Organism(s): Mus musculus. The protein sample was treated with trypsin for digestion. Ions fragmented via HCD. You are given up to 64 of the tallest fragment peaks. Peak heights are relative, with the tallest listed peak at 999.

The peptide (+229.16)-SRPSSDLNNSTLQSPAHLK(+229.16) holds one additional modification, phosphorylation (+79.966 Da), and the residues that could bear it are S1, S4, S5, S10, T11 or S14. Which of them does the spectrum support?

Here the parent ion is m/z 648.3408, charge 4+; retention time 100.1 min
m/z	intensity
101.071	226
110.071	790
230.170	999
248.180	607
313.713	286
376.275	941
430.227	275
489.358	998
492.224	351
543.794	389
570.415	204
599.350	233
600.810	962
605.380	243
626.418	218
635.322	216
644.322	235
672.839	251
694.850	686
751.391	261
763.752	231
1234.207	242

S14, not T11, is consistent with b11^2 at 694.850 and b12^2 at 751.391. The ion evidence from b10^2 at 644.322, b11^2 at 694.850 and b12^2 at 751.391 matches a modified S14 and not a modification on S10. b8^2 at 543.794, b9^2 at 600.810 and b11^2 at 694.850 can be explained by S14 but not by S5. Modification site S14, peptide (+229.16)-SRPSSDLNNSTLQS(+79.97)PAHLK(+229.16).

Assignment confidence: 0.98
Interpreted peaks:
101.071  imm(Q)
110.071  imm(H)
230.170  tag ion
313.713  y3^2
376.275  y1
430.227  b6^2
489.358  y2
543.794  b8^2
600.810  b9^2
626.418  y3
635.322  b10-H2O^2
644.322  b10^2
694.850  b11^2
751.391  b12^2